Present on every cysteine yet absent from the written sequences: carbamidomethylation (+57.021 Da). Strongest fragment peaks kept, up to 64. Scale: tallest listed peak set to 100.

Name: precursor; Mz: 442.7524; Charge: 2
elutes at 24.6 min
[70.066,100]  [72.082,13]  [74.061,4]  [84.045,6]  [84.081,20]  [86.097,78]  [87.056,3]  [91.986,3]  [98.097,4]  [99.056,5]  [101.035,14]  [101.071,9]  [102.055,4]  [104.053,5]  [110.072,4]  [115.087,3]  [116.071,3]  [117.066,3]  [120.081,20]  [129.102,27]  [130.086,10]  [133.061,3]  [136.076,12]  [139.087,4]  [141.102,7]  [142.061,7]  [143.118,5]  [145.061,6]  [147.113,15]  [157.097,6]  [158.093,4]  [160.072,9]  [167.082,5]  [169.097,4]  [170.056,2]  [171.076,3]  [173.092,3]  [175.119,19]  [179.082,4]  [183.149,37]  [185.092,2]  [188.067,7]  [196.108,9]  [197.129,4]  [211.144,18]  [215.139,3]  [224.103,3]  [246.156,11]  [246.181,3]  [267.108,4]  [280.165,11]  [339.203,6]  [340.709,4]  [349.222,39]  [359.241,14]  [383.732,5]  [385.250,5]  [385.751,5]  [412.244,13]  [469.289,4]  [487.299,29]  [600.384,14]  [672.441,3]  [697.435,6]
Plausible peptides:
#1 [+43.0058]-GSPLQIAR (0.80)
Neutral mass: 883.490 Da
Peak identities:
70.066,immonium P
84.045,immonium Q-NH3
86.097,immonium L/I
101.035,b1
101.071,immonium Q
157.097,int. SP-CO
158.093,y1-NH3
160.072,a2
167.082,int. SP-H2O
170.056,b2-H2O
175.119,y1
183.149,int. PL-CO
185.092,int. SP
188.067,b2
211.144,int. PL
246.156,y2
267.108,b3-H2O
339.203,int. PLQ
340.709,y6-NH3²⁺
349.222,y6²⁺
359.241,y3
383.732,y7-H2O²⁺
469.289,y4-H2O
487.299,y4
600.384,y5
697.435,y6

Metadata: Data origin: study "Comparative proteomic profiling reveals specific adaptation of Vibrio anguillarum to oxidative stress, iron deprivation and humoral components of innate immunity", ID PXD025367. Organism: Vibrio anguillarum. Cultures in LB with 2% salt (LBs20) at 25°C harvested at several OD600 values or grown in M9va with salmon serum; pellet and secretome separated, bead homogenization, TCA precipitation, trypsin digestion, nanoLC-MS/MS on Ultimate 3000 with Q Exactive. Proteolysis was carried out with trypsin. How were the spectra acquired? On Q Exactive, using HCD.